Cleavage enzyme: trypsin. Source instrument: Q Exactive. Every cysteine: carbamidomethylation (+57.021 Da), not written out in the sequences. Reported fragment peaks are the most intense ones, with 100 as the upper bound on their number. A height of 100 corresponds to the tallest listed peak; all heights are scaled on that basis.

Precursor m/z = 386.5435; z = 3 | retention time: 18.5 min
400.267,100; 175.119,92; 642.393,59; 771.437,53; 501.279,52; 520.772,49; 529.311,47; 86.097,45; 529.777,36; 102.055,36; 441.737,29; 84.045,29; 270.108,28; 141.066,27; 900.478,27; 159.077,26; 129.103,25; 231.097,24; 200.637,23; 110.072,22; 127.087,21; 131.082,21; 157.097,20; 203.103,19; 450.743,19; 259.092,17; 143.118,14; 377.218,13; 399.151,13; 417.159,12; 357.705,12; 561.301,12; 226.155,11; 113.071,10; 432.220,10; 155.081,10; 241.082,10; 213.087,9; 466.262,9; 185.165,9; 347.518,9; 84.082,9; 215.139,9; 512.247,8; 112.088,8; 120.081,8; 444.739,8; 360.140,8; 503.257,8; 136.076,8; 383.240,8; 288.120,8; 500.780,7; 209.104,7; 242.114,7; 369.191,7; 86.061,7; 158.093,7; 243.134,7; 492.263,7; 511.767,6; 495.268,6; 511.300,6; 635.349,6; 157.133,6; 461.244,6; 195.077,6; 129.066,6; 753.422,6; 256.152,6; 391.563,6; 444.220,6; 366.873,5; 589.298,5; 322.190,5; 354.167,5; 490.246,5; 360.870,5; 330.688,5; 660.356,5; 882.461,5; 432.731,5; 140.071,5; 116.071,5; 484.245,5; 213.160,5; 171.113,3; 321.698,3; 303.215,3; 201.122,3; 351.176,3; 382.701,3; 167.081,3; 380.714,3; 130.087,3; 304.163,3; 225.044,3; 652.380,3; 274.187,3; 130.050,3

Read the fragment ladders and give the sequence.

At charge 3+, a precursor m/z of 386.5435 gives a neutral mass of 1156.609 Da.

With water plus a proton (19.018) as the starting point, the y ladder from the C-terminus reads:
y1 175.119: +156.101 = R
y2 303.215: +128.096 = K
y3 400.267: +97.052 = P
y4 529.311: +129.044 = E
y5 642.393: +113.082 = L/I
y6 771.437: +129.044 = E
y7 900.478: +129.041 = E
From the last y ion to the intact peptide (MH+): 257.14 = tentatively E + K, or R + T, order unknown

So far the sequence reads [257.14]EELEPKR, with masses in place of the unread parts. L = Leu or Ile.

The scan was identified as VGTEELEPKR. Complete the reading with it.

VGT accounts for the 257.14 gap (calc. 257.138).
Its calculated mass is 1156.609 Da, and the precursor gives 1156.609.

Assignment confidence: 99%
Peak assignments: immonium E-18 = 84.045, immonium K-17 = 84.082, immonium L/I = 86.097, immonium E = 102.055, immonium R-17 = 112.088, a2 = 129.103, internal GT-28 = 131.082, internal GT-18 = 141.066, b2 = 157.097, y1-17 = 158.093, internal GT = 159.077, y1 = 175.119, y3^2 = 200.637, internal TE-28 = 203.103, internal TE-18 = 213.087, internal EL-28 = 215.139, internal PK = 226.155, internal TE = 231.097, internal EE-18 = 241.082, internal EL = 243.134, y4-18^2 = 256.152, internal EE = 259.092, internal GTE-18 = 270.108, internal GTE = 288.120, y2 = 303.215, y5^2 = 321.698, internal TEE = 360.140, y6-18^2 = 377.218, y3-17 = 383.240, y3 = 400.267, internal GTEE = 417.159, y7-18^2 = 441.737, y7^2 = 450.743, y4-18 = 511.300, y9-18^2 = 520.772, y4 = 529.311, y9^2 = 529.777, y5 = 642.393, y6-18 = 753.422, y6 = 771.437, y7-18 = 882.461, y7 = 900.478